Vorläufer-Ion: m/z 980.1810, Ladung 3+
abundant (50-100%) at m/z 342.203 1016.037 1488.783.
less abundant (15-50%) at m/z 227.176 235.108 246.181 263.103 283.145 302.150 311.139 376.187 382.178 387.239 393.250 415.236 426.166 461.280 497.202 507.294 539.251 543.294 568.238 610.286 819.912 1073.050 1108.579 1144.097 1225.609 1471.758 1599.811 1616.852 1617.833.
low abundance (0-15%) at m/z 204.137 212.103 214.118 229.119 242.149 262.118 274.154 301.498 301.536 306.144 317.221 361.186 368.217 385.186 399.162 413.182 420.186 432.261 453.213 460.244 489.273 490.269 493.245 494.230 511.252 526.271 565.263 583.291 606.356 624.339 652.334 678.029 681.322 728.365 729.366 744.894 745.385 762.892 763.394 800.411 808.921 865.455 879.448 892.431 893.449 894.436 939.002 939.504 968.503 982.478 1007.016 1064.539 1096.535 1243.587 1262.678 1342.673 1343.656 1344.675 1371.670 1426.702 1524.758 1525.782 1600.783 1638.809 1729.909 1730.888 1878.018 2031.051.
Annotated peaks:
ion	m/z
y2 +VK	246.18
y3 +F	393.25
y4 +N	507.29
y5 +V	606.36
y11	1262.68
y13 +PE	1488.78
y13++	744.89
y14 +Q	1616.85
y14++	808.92
y15 +I	1729.91
y15++	865.46
y16++ +F	939.00
y18 +PG	2031.05
y18++	1016.04
y19++ +N	1073.05
y20++ +A	1108.58
y21++ +A	1144.10
y22++ +Y	1225.61
b2 +LL	227.18
b3 +D	342.20
b4 +F	489.27
b5 +Y	652.33
y4-NH3	490.27
y13-NH3	1471.76
y14-NH3	1599.81
y14-NH3++	800.41
y18-H2O++	1007.02
y19-NH3++	1064.54
a4	461.28
a5	624.34
internal NP	212.10
internal VN	214.12
internal LD	229.12
internal YA	235.11
internal IQ	242.15
internal NF	262.12
internal DF	263.10
internal FY-CO	283.15
internal PGF	302.15
internal YAA	306.14
internal FY	311.14
internal VNF	361.19
internal LDF	376.19
internal FYA	382.18
internal PGFI	415.24
internal YAAN	420.19
internal DFY	426.17
internal FYAA	453.21
internal DFYA	497.20
internal LDFY	539.25
internal PGFIQ	543.29
y16++ iso1	939.50
Candidate: LLDFYAANPGFIQPESARNEVVNFVK [99%]
Modified residues: none
Chemical formula: C136H204N34O39
Error: +6.4 ppm
Bonds covered: 16 of 25
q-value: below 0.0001
Protein match: Methionine--tRNA ligase (metG, A0ABY6I8N3)
Observed mass: 2937.521 Da
Order not shown by the fragments: P9-G10, P14-E15, S16-V21, V25-K26

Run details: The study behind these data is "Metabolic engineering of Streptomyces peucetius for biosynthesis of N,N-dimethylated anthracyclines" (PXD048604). The sample is from Streptomyces peucetius subsp. caesius. The protease used was trypsin. Instrument: Q Exactive HF; fragmentation: HCD.